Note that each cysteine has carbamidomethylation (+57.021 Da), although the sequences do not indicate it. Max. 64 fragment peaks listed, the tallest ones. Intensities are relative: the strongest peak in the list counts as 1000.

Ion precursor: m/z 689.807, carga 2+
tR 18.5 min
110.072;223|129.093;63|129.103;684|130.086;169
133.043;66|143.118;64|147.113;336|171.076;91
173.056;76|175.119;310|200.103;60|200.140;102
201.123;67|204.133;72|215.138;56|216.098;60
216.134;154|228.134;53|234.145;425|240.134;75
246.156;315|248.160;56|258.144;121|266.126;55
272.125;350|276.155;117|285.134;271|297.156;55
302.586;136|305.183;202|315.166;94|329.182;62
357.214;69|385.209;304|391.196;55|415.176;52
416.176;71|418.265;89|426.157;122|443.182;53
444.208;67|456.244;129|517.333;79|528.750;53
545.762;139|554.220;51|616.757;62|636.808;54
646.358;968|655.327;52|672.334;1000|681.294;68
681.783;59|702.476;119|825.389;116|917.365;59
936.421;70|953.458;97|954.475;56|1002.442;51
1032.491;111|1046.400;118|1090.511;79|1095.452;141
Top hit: CQHQFTDEVSK (confidence 99%)
Modified residues: only the fixed ones | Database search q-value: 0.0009 | Neutral mass: 1377.599 Da | Order taken from the database: C1-Q2, F5-D7
Marked peaks:
110.072;223 = H immonium|129.093;63 = unknown|129.103;684 = y1-H2O|130.086;169 = y1-NH3
133.043;66 = a1|143.118;64 = unknown|147.113;336 = y1|171.076;91 = unknown
173.056;76 = unknown|175.119;310 = unknown|200.103;60 = unknown|200.140;102 = unknown
201.123;67 = unknown|204.133;72 = unknown|215.138;56 = unknown|216.098;60 = unknown
216.134;154 = y2-H2O|228.134;53 = unknown|234.145;425 = y2|240.134;75 = unknown
246.156;315 = unknown|248.160;56 = unknown|258.144;121 = unknown|266.126;55 = unknown
272.125;350 = unknown|276.155;117 = unknown|285.134;271 = unknown|297.156;55 = unknown
302.586;136 = unknown|305.183;202 = unknown|315.166;94 = unknown|329.182;62 = unknown
357.214;69 = unknown|385.209;304 = unknown|391.196;55 = unknown|415.176;52 = unknown
416.176;71 = unknown|418.265;89 = unknown|426.157;122 = b3|443.182;53 = unknown
444.208;67 = unknown|456.244;129 = unknown|517.333;79 = unknown|528.750;53 = unknown
545.762;139 = y9(2+)|554.220;51 = b4|616.757;62 = b10(2+)|636.808;54 = unknown
646.358;968 = unknown|655.327;52 = unknown|672.334;1000 = unknown|681.294;68 = prec-NH3(2+)
681.783;59 = unknown|702.476;119 = unknown|825.389;116 = y7|917.365;59 = b7
936.421;70 = y8-NH3|953.458;97 = y8|954.475;56 = unknown|1002.442;51 = unknown
1032.491;111 = unknown|1046.400;118 = b8|1090.511;79 = y9|1095.452;141 = unknown

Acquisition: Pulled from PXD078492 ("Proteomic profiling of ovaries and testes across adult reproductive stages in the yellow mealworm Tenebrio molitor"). The origin of the sample is Tenebrio molitor. Sample details: material: ovary; time: 1 days post-eclosion. The peptides come from proteins digested with trypsin. Spectra from Q Exactive HF, fragmentation method HCD.